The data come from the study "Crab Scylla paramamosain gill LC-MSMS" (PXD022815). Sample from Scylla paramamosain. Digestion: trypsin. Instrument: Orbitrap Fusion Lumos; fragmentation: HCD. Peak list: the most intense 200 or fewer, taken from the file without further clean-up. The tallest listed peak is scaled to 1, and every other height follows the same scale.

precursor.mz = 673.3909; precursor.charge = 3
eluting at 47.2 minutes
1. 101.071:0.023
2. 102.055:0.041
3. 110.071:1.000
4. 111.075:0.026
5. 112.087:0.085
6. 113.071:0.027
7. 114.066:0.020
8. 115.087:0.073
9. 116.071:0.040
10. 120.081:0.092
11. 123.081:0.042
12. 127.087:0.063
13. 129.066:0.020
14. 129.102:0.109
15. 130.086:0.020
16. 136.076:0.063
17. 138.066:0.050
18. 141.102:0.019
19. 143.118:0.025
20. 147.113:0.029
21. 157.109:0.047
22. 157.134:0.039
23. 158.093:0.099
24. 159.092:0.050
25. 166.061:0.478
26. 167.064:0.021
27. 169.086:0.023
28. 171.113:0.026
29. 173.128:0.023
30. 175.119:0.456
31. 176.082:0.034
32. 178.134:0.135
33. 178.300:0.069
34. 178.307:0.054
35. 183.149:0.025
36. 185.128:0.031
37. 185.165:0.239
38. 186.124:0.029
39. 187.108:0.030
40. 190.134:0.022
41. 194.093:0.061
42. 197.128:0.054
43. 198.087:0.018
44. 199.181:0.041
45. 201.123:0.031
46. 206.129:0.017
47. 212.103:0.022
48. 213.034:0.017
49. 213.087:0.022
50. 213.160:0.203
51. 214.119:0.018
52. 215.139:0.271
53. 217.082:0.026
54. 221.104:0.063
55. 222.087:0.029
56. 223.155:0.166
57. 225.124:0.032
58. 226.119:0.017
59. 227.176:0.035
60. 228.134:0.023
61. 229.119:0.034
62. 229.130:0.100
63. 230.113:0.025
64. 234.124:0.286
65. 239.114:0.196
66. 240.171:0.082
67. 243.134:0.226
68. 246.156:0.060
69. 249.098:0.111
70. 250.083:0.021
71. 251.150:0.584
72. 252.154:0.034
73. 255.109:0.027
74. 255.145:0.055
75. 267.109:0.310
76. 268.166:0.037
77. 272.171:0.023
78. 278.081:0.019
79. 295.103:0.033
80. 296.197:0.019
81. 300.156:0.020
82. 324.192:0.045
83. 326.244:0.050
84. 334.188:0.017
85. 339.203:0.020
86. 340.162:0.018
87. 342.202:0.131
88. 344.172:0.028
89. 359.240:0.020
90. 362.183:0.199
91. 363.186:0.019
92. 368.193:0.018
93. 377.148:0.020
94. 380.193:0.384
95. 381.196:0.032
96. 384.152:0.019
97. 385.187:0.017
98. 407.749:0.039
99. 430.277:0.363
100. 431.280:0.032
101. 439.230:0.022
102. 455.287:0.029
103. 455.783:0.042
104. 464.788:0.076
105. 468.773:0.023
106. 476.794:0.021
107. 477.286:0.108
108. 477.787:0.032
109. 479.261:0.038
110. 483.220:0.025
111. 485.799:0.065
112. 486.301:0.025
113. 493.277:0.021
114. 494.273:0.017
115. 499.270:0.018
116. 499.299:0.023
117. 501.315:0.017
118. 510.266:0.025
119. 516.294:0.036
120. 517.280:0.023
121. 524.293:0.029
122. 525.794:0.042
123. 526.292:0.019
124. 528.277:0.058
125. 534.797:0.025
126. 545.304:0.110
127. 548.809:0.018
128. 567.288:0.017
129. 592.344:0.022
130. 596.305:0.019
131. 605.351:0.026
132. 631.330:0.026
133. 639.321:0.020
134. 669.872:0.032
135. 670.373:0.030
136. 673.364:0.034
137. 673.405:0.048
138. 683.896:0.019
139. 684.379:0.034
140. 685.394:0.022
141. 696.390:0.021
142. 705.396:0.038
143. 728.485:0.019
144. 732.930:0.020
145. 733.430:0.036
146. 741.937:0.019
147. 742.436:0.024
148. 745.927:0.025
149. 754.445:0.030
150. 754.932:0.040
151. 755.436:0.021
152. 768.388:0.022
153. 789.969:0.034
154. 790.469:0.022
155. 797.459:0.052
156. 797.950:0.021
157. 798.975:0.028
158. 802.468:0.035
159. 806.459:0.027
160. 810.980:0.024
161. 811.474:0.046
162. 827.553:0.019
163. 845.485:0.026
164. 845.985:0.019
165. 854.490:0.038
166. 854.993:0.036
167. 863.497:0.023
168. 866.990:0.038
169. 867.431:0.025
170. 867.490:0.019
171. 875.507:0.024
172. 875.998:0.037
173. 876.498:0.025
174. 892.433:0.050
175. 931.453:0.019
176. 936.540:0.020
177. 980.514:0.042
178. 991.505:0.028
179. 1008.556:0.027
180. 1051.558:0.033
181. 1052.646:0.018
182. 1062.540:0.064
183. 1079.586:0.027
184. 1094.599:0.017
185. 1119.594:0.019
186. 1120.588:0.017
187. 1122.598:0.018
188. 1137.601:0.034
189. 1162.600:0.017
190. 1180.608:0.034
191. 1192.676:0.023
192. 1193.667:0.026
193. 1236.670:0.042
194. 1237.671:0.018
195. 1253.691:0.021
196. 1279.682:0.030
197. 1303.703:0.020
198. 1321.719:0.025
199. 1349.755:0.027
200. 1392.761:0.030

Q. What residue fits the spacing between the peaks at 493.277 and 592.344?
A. They sit 99.067 apart, and that matches valine (V) (residue mass 99.068).

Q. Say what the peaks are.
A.
175.119: y1
246.156: y2
359.240: y3
430.277: y4
545.304: y5
407.749: y7 2+
485.799: y8 2+
251.150: b2
380.193: b3
493.277: b4
592.344: b5
157.109: y1-H2O
158.093: y1-NH3
229.130: y2-NH3
528.277: y5-NH3
684.379: y6-NH3
342.202: y6-H2O 2+
797.459: y7-NH3
476.794: y8-H2O 2+
477.286: y8-NH3 2+
534.797: y9-NH3 2+
705.396: y12-NH3 2+
754.445: y13-H2O 2+
754.932: y13-NH3 2+
810.980: y14-H2O 2+
811.474: y14-NH3 2+
875.507: y15-H2O 2+
875.998: y15-NH3 2+
362.183: b3-H2O
223.155: a2
157.134: internal AI-CO
185.128: internal AI
185.165: internal IV-CO
201.123: internal VE-CO
213.160: internal IV
215.139: internal EI-CO
225.124: internal EI-H2O
229.119: internal VE
239.114: internal HE-CO
243.134: internal EI
249.098: internal HE-H2O
267.109: internal HE
300.156: internal DAI
326.244: internal IVL
455.287: internal EIVL
479.261: internal HEIV
102.055: imm(E)
110.071: imm(H)
112.087: imm(R-NH3)
111.075: imm(H) isotope
252.154: b2 isotope
363.186: b3-H2O isotope
381.196: b3 isotope
431.280: y4 isotope
477.787: y8-NH3 2+ isotope
486.301: y8 2+ isotope
755.436: y13-NH3 2+ isotope
876.498: y15-NH3 2+ isotope

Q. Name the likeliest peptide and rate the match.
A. IHEIVLVEDRIRDAIAR
P(correct): 99%

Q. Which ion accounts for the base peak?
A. What appears at m/z 110.071 is imm(H), namely the immonium ion of histidine.

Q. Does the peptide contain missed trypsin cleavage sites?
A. Yes, 2: after R10 and R12.

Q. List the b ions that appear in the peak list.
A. b2, b3, b4 and b5.

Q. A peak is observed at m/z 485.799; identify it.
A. That's y8 2+ at m/z 485.799, in other words the last 8 residues (RIRDAIAR), charge 2+.